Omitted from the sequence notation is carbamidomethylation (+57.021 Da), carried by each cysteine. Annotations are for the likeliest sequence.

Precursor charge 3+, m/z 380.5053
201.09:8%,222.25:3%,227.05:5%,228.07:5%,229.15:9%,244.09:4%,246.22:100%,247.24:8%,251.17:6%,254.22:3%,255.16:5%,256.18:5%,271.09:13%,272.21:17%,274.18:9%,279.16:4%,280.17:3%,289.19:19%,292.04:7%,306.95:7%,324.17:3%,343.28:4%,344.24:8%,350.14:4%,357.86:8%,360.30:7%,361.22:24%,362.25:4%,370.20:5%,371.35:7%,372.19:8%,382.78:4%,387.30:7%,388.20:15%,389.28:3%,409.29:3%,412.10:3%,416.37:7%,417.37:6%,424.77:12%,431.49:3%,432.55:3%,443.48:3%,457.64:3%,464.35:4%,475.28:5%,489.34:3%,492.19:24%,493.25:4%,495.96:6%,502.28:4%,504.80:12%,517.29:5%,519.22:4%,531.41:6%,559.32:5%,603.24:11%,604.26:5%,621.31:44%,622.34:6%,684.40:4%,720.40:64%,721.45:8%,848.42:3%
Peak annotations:
ion	m/z
y2 +AR	246.22
y3 +D	361.22
y4 +M	492.19
y5 +E	621.31
y6 +V	720.40
y7 +K	848.42
y7 2+	424.77
y8 2+ +C	504.80
b2 +MC	292.04
b4 +KV	519.22
y2-NH3	229.15
y3-NH3	344.24
y5-H2O	603.24
b2-H2O	274.18
y3 isotope	362.25
y4 isotope	493.25
y5 isotope	622.34
y6 isotope	721.45
Assignment: MCKVEMDAR
How sure: 0.99
Modifications: only the fixed ones
Precursor mass error: +0.7 ppm
Share of listed intensity explained: 57%
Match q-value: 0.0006
Precursor neutral mass: 1138.494 Da

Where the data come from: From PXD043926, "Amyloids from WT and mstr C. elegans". Sample organism: Caenorhabditis elegans. Digestion enzyme: trypsin. Instrument: Orbitrap Fusion Lumos; fragmentation: HCD. MS2 resolution: low (0.5 m/z tolerance).